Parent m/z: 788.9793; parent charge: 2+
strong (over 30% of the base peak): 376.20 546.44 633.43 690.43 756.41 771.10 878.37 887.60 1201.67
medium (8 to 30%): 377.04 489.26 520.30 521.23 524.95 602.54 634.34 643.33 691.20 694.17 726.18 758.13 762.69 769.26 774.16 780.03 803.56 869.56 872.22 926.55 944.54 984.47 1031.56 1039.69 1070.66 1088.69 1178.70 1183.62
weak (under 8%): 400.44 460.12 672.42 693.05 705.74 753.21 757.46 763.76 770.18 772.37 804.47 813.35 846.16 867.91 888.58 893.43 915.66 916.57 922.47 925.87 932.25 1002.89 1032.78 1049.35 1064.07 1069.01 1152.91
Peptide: SVLVDFLIGSGLK(tmt)
Estimated probability: 0.99
Formula: C71[13C]4H126N15[15N]O20; Calculated monoisotopic mass: 1575.9439 Da; Precursor error: +0.1 ppm; Intensity explained: 64%; Cleavages seen: 7 of 12; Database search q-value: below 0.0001; From protein: Inositol-3-phosphate synthase 1 (ISYNA1, Q9NPH2); Taxon: Homo sapiens; Precursor neutral mass: 1575.944 Da; Stretches of unproven order: S1-V4, D5-L7
Interpreted peaks: 376.20 is y1, 489.26 is y2, 546.44 is y3, 633.43 is y4, 690.43 is y5, 803.56 is y6, 1178.70 is y9, 887.60 is b8, 944.54 is b9, 1031.56 is b10, 1088.69 is b11, 1201.67 is b12, 672.42 is y5-H2O, 643.33 is b6-H2O, 756.41 is b7-H2O, 869.56 is b8-H2O, 926.55 is b9-H2O, 1070.66 is b11-H2O, 1183.62 is b12-H2O, 780.03 is precursor-H2O^2+, 377.04 is y1 isotope, 634.34 is y4 isotope, 757.46 is b7-H2O isotope, 804.47 is y6 isotope, 888.58 is b8 isotope

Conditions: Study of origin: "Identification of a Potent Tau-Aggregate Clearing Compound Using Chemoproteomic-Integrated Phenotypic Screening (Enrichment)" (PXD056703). The sample was taken from Homo sapiens. Digestion: trypsin. Mass spectrometer Orbitrap Fusion Lumos, fragmentation CID. Fragment masses are of low resolution, good to about 0.5 m/z.